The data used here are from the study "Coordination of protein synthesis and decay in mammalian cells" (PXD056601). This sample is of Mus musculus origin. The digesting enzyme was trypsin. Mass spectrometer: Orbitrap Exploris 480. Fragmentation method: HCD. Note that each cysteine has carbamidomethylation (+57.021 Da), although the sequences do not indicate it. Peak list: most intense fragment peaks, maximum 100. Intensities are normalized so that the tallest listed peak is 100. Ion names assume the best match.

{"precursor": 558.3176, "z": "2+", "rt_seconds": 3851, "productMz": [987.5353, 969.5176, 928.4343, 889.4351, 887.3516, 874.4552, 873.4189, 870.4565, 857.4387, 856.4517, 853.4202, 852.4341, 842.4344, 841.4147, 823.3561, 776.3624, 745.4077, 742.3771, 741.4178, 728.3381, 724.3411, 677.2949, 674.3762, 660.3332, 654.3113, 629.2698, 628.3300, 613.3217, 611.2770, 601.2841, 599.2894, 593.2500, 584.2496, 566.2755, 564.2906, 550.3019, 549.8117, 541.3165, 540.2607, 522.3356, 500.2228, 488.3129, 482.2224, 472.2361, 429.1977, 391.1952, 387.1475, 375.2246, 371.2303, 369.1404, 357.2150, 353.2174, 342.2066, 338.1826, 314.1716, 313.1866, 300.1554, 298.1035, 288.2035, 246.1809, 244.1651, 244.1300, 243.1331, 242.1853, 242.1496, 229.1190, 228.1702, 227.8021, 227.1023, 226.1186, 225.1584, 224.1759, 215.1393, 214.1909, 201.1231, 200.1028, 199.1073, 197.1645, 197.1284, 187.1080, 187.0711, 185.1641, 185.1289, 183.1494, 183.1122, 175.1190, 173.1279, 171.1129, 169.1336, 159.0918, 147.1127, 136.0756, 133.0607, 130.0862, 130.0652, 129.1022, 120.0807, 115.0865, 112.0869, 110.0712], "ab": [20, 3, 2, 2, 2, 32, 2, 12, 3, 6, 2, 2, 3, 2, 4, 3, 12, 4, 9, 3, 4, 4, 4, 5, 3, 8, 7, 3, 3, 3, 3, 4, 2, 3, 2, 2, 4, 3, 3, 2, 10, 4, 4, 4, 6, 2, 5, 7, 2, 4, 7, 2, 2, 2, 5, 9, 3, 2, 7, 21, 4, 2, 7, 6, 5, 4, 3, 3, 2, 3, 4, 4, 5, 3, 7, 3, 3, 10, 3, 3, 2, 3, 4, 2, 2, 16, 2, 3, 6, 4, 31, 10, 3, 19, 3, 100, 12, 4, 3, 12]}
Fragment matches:
129.1022,y1-H2O
130.0862,y1-NH3
147.1127,y1
214.1909,a2
224.1759,b2-H2O
225.1584,b2-NH3
228.1702,y2-H2O
242.1853,b2
246.1809,y2
300.1554,internal DAL
314.1716,internal LEA
353.2174,b3-H2O
357.2150,y3-H2O
371.2303,b3
375.2246,y3
429.1977,internal LEAD
488.3129,y4
540.2607,b5-NH3
549.8117,p-NH3²⁺
628.3300,b6
674.3762,y6
741.4178,b7
745.4077,y7
852.4341,b8-H2O
853.4202,b8-NH3
856.4517,y8-H2O
857.4387,y8-NH3
870.4565,b8
874.4552,y8
969.5176,b9
987.5353,y9
Possible identities: {"KLEADALEVK": "very strong"}
Elemental formula: C49H86N12O17
Calculated mass: 1114.6234 Da
Precursor mass error: -2.5 ppm
Bond coverage: 8 of 9
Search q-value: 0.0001
Protein: Early endosome antigen 1 (Eea1, Q8BL66)
Residues: 734-743
Organism: Mus musculus
Precursor neutral mass: 1114.621 Da